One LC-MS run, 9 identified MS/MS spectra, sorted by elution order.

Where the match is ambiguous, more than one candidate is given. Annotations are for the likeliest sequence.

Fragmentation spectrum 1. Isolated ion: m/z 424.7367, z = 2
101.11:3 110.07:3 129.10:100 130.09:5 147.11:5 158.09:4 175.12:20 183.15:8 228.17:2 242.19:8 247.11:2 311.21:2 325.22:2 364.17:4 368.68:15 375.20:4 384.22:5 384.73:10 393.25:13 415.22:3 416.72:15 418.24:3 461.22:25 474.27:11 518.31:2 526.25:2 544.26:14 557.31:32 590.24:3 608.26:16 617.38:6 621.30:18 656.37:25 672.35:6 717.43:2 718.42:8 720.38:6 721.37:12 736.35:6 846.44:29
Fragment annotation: y1 175.12 | y5 621.30 | y6 720.38 | b2 228.17 | b3 375.20 | b4 474.27 | y1-NH3 158.09 | y5-CH4SO 557.31 | y6-CH4SO 656.37 | b3-CH4SO 311.21 | a1 101.11
Candidate peptides:
- KVM[Oxidation]VAER [90%]
Calculated mass: 847.4586 Da; Neutral mass: 847.459 Da

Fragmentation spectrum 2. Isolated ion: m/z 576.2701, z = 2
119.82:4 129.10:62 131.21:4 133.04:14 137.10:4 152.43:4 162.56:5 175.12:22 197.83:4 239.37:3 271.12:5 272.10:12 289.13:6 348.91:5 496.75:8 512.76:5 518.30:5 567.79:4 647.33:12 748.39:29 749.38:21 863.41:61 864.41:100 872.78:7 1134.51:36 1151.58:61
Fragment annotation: y1 175.12 | y4 518.30 | y5 647.33 | y6 748.39 | y7 863.41 | b2 289.13 | b2-H2O 271.12 | b2-NH3 272.10 | a1 133.04
Candidate peptides:
- C[Carbamidomethyl]KDTETLER [99%]
Calculated mass: 1150.5288 Da; Neutral mass: 1150.526 Da

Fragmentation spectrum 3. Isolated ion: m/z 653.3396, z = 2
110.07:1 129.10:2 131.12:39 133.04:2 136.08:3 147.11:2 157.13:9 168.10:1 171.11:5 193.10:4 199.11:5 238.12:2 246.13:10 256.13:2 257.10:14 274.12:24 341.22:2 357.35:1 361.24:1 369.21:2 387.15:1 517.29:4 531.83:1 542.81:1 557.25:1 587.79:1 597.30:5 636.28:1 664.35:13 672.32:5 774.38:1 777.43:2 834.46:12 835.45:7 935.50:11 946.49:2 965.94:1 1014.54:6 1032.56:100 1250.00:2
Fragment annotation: y1 147.11 | y3 361.24 | y6 664.35 | y7 777.43 | y8 834.46 | y9 935.50 | y10 1032.56 | b2 274.12 | y1-H2O 129.10 | y11-H2O^2 587.79 | a2 246.13 | int. GI 171.11 | int. PT 199.11 | int. PTG-H2O 238.12 | int. PTG 256.13 | int. PTGI 369.21 | C(cam) immonium 133.04
Candidate peptides:
- LC[Carbamidomethyl]PTGISTDTLK [99%]
Calculated mass: 1304.6646 Da; Neutral mass: 1304.665 Da

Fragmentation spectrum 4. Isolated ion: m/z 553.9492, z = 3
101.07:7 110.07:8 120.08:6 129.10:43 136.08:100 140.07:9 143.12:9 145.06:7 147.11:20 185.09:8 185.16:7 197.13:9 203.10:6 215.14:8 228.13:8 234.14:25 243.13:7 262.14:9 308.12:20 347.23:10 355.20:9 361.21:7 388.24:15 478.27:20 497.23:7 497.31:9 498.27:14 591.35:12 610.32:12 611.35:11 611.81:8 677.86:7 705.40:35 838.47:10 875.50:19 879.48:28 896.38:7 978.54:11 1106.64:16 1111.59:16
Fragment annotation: y1 147.11 | y2 262.14 | y3 361.21 | y4 498.27 | y5 611.35 | y7 838.47 | b2 145.06 | b3 308.12 | y1-H2O 129.10 | y11-NH3^2 611.81 | Q immonium 101.07 | H immonium 110.07 | Y immonium 136.08
Candidate peptides:
- SGYLEGSQNILHVDK [99%]
Calculated mass: 1658.8264 Da; Neutral mass: 1658.826 Da

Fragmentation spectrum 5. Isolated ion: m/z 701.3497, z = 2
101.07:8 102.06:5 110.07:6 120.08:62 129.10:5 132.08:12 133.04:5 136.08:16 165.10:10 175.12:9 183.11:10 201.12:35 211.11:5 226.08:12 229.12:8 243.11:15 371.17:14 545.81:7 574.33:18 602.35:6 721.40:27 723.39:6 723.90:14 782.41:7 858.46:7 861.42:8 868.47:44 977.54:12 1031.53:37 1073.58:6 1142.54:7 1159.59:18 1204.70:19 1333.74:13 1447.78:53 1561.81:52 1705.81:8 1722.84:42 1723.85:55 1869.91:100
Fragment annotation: y1 175.12 | y6 574.33 | y7 721.40 | y8 868.47 | y9 1031.53 | y10 1159.59 | b2 243.11 | b3 371.17 | y10-NH3 1142.54 | b2-NH3 226.08 | Q immonium 101.07 | F immonium 120.08 | Y immonium 136.08
Candidate peptides:
- NQQYFFGATIGR [99%]
Calculated mass: 1400.6837 Da; Neutral mass: 1400.685 Da

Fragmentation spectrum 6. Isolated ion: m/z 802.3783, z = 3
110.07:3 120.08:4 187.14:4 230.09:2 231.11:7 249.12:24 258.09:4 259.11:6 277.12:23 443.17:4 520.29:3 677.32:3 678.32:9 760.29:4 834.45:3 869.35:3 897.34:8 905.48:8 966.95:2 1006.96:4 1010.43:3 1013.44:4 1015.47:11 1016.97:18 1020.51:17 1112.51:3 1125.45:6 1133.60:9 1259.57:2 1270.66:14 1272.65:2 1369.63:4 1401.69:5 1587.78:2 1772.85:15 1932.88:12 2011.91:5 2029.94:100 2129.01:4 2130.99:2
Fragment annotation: y4 520.29 | y7 834.45 | y8 905.48 | y9 1020.51 | y10 1133.60 | y11 1270.66 | y12 1401.69 | y13 1587.78 | y15 1772.85 | y16 1932.88 | y16^2 966.95 | y17 2029.94 | y17^2 1015.47 | y17^3 677.32 | y18 2129.01 | b2 277.12 | y17-NH3^2 1006.96 | b2-H2O 259.11 | a2 249.12 | int. PC[Carbamidomethyl]-CO 230.09 | int. PC[Carbamidomethyl] 258.09 | int. PC[Carbamidomethyl]GQ 443.17 | int. PC[Carbamidomethyl]GQWM 760.29 | H immonium 110.07 | F immonium 120.08
Candidate peptides:
- EFVPC[Carbamidomethyl]GQWMHIDATNVMITR [99%]
Calculated mass: 2404.1126 Da; Neutral mass: 2404.113 Da

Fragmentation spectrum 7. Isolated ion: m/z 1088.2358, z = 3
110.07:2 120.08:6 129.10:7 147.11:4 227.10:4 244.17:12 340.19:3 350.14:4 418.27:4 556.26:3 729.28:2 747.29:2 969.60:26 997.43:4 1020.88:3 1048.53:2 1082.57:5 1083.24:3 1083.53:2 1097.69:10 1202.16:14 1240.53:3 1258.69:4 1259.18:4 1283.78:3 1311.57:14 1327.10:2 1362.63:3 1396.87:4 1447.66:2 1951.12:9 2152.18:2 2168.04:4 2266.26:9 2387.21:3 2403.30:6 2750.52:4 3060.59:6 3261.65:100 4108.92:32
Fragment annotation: y1 147.11 | y4 418.27 | y9 969.60 | y10 1097.69 | y12 1283.78 | y13 1396.87 | y20 2152.18 | y21 2266.26 | y22 2403.30 | y22^2 1202.16 | y23^2 1258.69 | y25 2750.52 | y27 3060.59 | y27^3 1020.88 | b3 350.14 | b6 747.29 | b8 997.43 | b10 1240.53 | b11 1311.57 | b19^2 1083.53 | y1-H2O 129.10 | b6-H2O 729.28 | precursor-NH3^3 1082.57 | int. PE 227.10 | int. PEL 340.19 | int. PELTD 556.26 | H immonium 110.07 | F immonium 120.08
Candidate peptides:
- SDFYSFIHNEAPELTDLSVKPEILVTGIK [99%]
Calculated mass: 3261.6809 Da; Neutral mass: 3261.686 Da

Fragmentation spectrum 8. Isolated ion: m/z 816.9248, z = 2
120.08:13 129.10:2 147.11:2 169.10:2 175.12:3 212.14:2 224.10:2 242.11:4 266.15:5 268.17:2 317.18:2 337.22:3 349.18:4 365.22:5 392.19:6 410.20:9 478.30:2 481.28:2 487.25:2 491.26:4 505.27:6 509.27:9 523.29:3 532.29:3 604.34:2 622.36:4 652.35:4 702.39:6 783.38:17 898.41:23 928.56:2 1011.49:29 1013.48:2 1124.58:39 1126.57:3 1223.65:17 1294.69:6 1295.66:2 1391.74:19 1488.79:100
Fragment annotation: y1 175.12 | y3 349.18 | y5 505.27 | y6 652.35 | y7 783.38 | y8 898.41 | y9 1011.49 | y10 1124.58 | y11 1223.65 | y12 1294.69 | y13 1391.74 | y14 1488.79 | b3 242.11 | b5 410.20 | b6 509.27 | b7 622.36 | b3-H2O 224.10 | b5-H2O 392.19 | b6-H2O 491.26 | b7-H2O 604.34 | a6 481.28 | int. PA 169.10 | int. PPA 266.15 | int. PAV 268.17 | int. PPAV 365.22 | int. PPAVL 478.30 | F immonium 120.08
Candidate peptides:
- SGPPAVLLDMFGVSSR [99%]
Calculated mass: 1631.8341 Da; Neutral mass: 1631.835 Da

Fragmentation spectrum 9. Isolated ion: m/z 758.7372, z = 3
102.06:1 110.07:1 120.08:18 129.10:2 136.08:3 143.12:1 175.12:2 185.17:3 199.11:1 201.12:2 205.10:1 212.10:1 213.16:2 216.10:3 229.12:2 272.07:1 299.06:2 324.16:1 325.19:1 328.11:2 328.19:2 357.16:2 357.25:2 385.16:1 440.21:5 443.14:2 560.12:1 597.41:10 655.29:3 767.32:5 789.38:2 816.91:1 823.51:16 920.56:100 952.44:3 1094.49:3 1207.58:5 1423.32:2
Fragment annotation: y1 175.12 | y5 597.41 | y7 823.51 | y8 920.56 | b2 213.16 | b3 328.19 | b6 655.29 | b11 1207.58 | a2 185.17 | int. LD-CO 201.12 | int. PN 212.10 | int. LD 229.12 | int. PPE 324.16 | int. PNL 325.19 | int. DPD 328.11 | int. DPNL 440.21 | int. DPDD 443.14 | E immonium 102.06 | F immonium 120.08
Candidate peptides:
- VLDPDDPNLDLFPPEPLLVR [90%]
Calculated mass: 2273.1943 Da; Neutral mass: 2273.190 Da

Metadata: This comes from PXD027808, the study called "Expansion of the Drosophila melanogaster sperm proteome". Sample source (organism): Drosophila melanogaster. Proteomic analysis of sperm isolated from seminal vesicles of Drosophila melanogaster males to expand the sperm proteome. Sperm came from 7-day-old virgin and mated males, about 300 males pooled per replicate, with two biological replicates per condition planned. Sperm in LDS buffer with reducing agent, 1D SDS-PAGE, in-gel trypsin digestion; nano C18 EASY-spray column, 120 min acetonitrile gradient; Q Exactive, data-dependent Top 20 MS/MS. Experimental condition: strain: w1118; material: sperm from seminal vesicles; time: 7 days old; medium: cornmeal medium. The protease here was trypsin. Data acquired on Q Exactive.